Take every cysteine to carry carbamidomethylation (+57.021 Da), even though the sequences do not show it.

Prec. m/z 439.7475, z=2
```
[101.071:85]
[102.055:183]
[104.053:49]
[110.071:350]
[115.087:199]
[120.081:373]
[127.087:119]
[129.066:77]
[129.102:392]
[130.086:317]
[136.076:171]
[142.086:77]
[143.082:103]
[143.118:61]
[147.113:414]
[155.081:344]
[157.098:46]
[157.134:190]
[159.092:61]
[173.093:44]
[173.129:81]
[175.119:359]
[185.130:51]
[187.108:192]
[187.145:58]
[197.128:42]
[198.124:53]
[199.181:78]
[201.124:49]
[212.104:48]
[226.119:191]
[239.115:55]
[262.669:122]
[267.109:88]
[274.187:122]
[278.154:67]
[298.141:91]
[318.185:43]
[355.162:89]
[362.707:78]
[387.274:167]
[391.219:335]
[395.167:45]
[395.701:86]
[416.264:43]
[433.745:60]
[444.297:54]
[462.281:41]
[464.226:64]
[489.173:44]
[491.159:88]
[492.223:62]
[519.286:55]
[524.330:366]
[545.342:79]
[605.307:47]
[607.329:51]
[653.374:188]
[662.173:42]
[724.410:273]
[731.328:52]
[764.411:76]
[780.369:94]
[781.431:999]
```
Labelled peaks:
781.431: y7
524.330: y4
175.119: y1
110.071: immonium H
155.081: b2
391.219: y7 2+
724.410: y6
226.119: b3
653.374: y5
102.055: immonium E
387.274: y3
274.187: y2
262.669: y4 2+
127.087: a2
355.162: b4
267.109: internal EH
101.071: internal GA-CO
362.707: y6 2+
129.066: internal GA
764.411: y7-NH3
464.226: a5
492.223: b5
239.115: internal EH-CO
198.124: a3
605.307: b6
395.167: internal GAEH
318.185: y5-H2O 2+
Putative peptide: PGAEHIVR [0.99]
Chemical formula: C38H63N13O11
Precursor error: +3.9 ppm
Explained intensity: 55%
Bond coverage: 7 of 7
Protein match: Neural cell adhesion molecule L1-like protein (CHL1, O00533)
Position in protein: 1039-1046
Measured neutral mass: 877.480 Da
Peptide ends: one end was not made by the enzyme
Order not fixed by the main ion series: none

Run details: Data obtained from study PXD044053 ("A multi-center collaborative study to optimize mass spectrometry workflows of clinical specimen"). Species sampled: Homo sapiens. enzyme=trypsin. Fragment ions were generated by HCD.